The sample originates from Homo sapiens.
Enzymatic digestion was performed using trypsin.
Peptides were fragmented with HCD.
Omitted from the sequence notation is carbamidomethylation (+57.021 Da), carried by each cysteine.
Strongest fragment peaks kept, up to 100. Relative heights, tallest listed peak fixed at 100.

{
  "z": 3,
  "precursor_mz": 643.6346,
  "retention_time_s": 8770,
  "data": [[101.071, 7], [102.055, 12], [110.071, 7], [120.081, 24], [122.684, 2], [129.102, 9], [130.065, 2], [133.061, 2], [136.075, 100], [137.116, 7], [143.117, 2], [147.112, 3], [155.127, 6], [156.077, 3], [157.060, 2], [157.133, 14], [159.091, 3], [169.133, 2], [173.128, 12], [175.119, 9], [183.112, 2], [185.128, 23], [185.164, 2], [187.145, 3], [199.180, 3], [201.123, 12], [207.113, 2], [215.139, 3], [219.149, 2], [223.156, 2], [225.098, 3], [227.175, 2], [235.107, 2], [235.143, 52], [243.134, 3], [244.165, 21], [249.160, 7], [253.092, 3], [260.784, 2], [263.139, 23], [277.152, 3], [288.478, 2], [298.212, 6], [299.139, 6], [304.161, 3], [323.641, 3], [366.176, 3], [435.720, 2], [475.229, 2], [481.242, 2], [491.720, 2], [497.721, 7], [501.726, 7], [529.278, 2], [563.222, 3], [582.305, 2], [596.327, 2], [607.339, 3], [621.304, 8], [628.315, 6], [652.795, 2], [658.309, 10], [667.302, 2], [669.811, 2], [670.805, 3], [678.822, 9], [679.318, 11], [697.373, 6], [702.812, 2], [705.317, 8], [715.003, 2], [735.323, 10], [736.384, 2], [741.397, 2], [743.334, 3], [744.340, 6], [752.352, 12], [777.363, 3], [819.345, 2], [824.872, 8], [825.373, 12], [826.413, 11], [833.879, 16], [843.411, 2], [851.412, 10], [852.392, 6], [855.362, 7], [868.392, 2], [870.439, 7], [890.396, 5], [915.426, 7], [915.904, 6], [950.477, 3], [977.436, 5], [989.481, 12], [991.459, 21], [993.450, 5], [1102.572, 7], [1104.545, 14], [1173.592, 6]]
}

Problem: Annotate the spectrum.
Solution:
101.071	imm(Q)
102.055	imm(E)
110.071	imm(H)
120.081	imm(F)
136.075	imm(Y)
159.091	imm(W)
175.119	y1
187.145	internal IT-CO
215.139	internal IT
225.098	internal N(deam)H-CO
235.143	a2
253.092	internal N(deam)H
263.139	b2
304.161	y2
366.176	internal N(deam)HI
563.222	internal YFN(deam)H
621.304	y10^2
669.811	y11-H2O^2
678.822	y11^2
679.318	y11^2 isotope
752.352	y12^2
824.872	y13-H2O^2
825.373	y13-NH3^2
833.879	y13^2
915.426	y14^2
991.459	y8
1104.545	y9

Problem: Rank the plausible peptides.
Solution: VYYFN(deam)HITNASQWER
Est. probability: 0.99
Competing matches: -

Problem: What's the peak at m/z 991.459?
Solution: The ion observed at m/z 991.459 is y8. It represents the last 8 residues (TNASQWER), charge 1+.

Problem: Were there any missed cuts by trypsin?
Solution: Zero.

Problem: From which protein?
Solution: Peptidyl-prolyl cis-trans isomerase NIMA-interacting 1 (PIN1, Q13526), residues 22 to 36.

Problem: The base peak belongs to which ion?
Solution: m/z 136.075 is due to imm(Y), that is, the immonium ion of tyrosine.